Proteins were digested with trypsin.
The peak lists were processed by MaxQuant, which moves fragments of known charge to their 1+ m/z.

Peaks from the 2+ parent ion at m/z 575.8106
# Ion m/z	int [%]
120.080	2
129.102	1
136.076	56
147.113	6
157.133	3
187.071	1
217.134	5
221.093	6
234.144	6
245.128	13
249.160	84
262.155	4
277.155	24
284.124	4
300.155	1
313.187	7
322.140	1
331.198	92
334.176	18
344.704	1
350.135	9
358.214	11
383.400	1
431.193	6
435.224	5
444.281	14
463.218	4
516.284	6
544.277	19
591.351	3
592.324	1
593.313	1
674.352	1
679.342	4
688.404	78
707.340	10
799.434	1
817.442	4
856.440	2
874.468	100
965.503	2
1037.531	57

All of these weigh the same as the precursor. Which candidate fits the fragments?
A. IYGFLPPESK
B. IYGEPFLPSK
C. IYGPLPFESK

IYGEPFLPSK, option B. Tally of matched b and y ions: 7 for A, 14 for B and 7 for C.

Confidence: 0.99
Peak annotations: imm. F (120.08); y1-H2O (129.10); imm. Y (136.08); y1 (147.11); internal GE (187.07); internal PF-CO (217.13); internal YG (221.09); y2 (234.14); internal PF (245.13); a2 (249.16); b2 (277.16); internal GEP (284.12); y3-H2O (313.19); y3 (331.20); b3 (334.18); y6²⁺ (344.70); internal YGE (350.14); internal PFL (358.21); internal GEPF (431.19); a4 (435.22); y4 (444.28); b4 (463.22); y5 (591.35); a6 (679.34); y6 (688.40); b6 (707.34); y7-H2O (799.43); y7 (817.44); y8 (874.47); y9 (1037.53)